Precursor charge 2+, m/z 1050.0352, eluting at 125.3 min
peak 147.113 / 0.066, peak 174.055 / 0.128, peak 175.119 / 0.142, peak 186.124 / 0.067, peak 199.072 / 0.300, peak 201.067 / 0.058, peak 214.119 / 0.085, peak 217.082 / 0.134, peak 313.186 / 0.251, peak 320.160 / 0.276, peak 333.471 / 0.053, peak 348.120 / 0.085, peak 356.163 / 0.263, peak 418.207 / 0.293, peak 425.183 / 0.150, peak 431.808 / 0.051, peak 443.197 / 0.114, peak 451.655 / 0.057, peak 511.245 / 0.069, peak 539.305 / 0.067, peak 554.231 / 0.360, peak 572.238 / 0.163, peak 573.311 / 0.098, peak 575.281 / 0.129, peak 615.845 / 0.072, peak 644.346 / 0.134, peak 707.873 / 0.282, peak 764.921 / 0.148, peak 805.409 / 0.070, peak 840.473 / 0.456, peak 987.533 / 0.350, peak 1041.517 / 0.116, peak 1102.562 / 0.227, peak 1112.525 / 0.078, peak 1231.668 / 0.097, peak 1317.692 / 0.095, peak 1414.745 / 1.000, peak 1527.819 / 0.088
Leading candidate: [-17.0265]-QLMSELPSKDFPVAGNNIR
P(correct): 0.99
Modifications: cyclisation to pyroglutamate on the N-terminus; Monoisotopic mass: 2098.0517 Da; Precursor error: +2.0 ppm; Matched intensity: 75%; Bonds covered: 11 of 18; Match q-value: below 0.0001
Labelled peaks:
peak 147.113 / 0.066 <n/a>, peak 174.055 / 0.128 <n/a>, peak 175.119 / 0.142 <y1>, peak 186.124 / 0.067 <n/a>, peak 199.072 / 0.300 <int SE-H2O>, peak 201.067 / 0.058 <n/a>, peak 214.119 / 0.085 <n/a>, peak 217.082 / 0.134 <int SE>, peak 313.186 / 0.251 <int PSK>, peak 320.160 / 0.276 <n/a>, peak 333.471 / 0.053 <n/a>, peak 348.120 / 0.085 <int MSE>, peak 356.163 / 0.263 <b3>, peak 418.207 / 0.293 <n/a>, peak 425.183 / 0.150 <b4-H2O>, peak 431.808 / 0.051 <n/a>, peak 443.197 / 0.114 <b4>, peak 451.655 / 0.057 <n/a>, peak 511.245 / 0.069 <n/a>, peak 539.305 / 0.067 <n/a>, peak 554.231 / 0.360 <b5-H2O>, peak 572.238 / 0.163 <b5>, peak 573.311 / 0.098 <y5>, peak 575.281 / 0.129 <int PSKDF>, peak 615.845 / 0.072 <n/a>, peak 644.346 / 0.134 <y6>, peak 707.873 / 0.282 <y13++>, peak 764.921 / 0.148 <n/a>, peak 805.409 / 0.070 <n/a>, peak 840.473 / 0.456 <y8>, peak 987.533 / 0.350 <y9>, peak 1041.517 / 0.116 <precursor-NH3++>, peak 1102.562 / 0.227 <y10>, peak 1112.525 / 0.078 <b10>, peak 1231.668 / 0.097 <n/a>, peak 1317.692 / 0.095 <y12>, peak 1414.745 / 1.000 <y13>, peak 1527.819 / 0.088 <y14>

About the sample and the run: This sample is of Arabidopsis thaliana origin. Experimental condition: material: seedlings; time: 8 days growth, 6 h biotin labelling; medium: liquid medium; extract: streptavidin-purified biotinylated proteins, on-bead trypsin digest. The proteins had been digested by trypsin. The instrument used was Q Exactive Plus.